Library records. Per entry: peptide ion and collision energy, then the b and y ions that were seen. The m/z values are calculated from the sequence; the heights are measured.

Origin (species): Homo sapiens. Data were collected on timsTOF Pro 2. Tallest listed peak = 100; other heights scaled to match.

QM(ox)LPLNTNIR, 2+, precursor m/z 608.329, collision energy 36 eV
276.101 59 b2+
389.185 36 b3+
402.246 27 y3+
503.294 43 y4+
599.322 49 b5+
617.337 27 y5+
730.421 38 y6+
827.473 100 y7+
940.557 58 y8+
1087.593 14 y9+

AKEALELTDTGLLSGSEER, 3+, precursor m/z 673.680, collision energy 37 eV
304.162 13 y2+
329.182 23 b3+
428.742 26 b8++
433.204 23 y3+
513.303 16 b5+
520.236 33 y4+
524.767 28 y10++
577.258 60 y5+
642.346 25 b6+
664.290 100 y6+
678.374 23 b13++
721.891 6 b14++
753.868 28 y14++
755.430 46 b7+
777.374 22 y7+
856.477 18 b8+
890.458 14 y8+
947.479 20 y9+
971.504 23 b9+
1048.527 15 y10+
1072.552 17 b10+
1129.573 31 b11+
1242.658 20 b12+

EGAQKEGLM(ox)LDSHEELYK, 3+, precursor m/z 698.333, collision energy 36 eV
310.176 29 y2+
386.167 78 b4+
480.726 68 b9++
510.735 49 y8++
552.303 60 y4+
567.277 59 y9++
594.782 29 b11++
640.795 60 y10++
643.305 31 b6+
681.345 42 y5+
697.337 49 y11++
700.326 33 b7+
725.848 81 y12++
790.369 51 y13++
813.410 82 b8+
818.404 100 y6+
835.870 30 b15++
854.417 54 y14++
905.436 32 y7+
918.446 51 y15++
953.964 54 y16++
960.445 35 b9+
973.944 44 b17++
1020.463 57 y8+
1073.530 37 b10+
1133.547 40 y9+
1275.589 42 b12+
1280.583 21 y10+

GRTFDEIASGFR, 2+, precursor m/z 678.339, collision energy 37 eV
379.209 16 y3+
466.241 67 y4+
537.278 35 y5+
577.273 43 b5+
650.362 23 y6+
706.315 31 b6+
779.405 100 y7+
819.400 25 b7+
890.437 32 b8+
894.432 25 y8+
977.469 26 b9+
1034.490 11 b10+
1041.500 37 y9+
1142.548 14 y10+
1181.559 33 b11+

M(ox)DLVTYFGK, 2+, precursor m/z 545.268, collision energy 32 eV
204.134 23 y2+
263.070 15 b2+
351.203 43 y3+
376.154 24 b3+
475.222 30 b4+
514.266 100 y4+
576.270 36 b5+
615.314 77 y5+
714.382 47 y6+
739.333 9 b6+
827.466 16 y7+
942.493 23 y8+

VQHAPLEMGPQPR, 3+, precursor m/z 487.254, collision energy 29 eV
272.172 33 y2+
400.230 46 y3+
436.230 81 b4+
497.283 61 y4+
533.283 43 b5+
554.305 100 y5+
646.367 80 b6+
685.345 78 y6+
775.410 84 b7+
814.388 38 y7+
963.472 24 b9+
1024.524 43 y9+

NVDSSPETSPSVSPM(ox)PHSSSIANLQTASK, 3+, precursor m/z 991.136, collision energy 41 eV
329.146 63 b3+
406.230 24 y4+
416.178 61 b4+
503.210 100 b5+
600.262 53 b6+
720.876 76 y14++
729.305 55 b7+
842.920 7 y16++
886.436 62 y17++
917.385 44 b9+
1028.012 62 y20++
1032.568 39 y10+
1071.528 28 y21++
1122.052 60 y22++
1200.538 54 b12+
1235.100 58 y24++
1278.616 63 y25++
1369.632 74 b27++
1379.645 56 y27++

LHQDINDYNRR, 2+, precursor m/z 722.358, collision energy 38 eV
251.150 16 b2+
379.209 19 b3+
494.236 20 b4+
607.320 26 b5+
608.326 15 y4+
721.363 8 b6+
723.353 100 y5+
836.390 13 b7+
837.396 21 y6+
950.480 11 y7+
1065.507 5 y8+
1269.597 12 b10+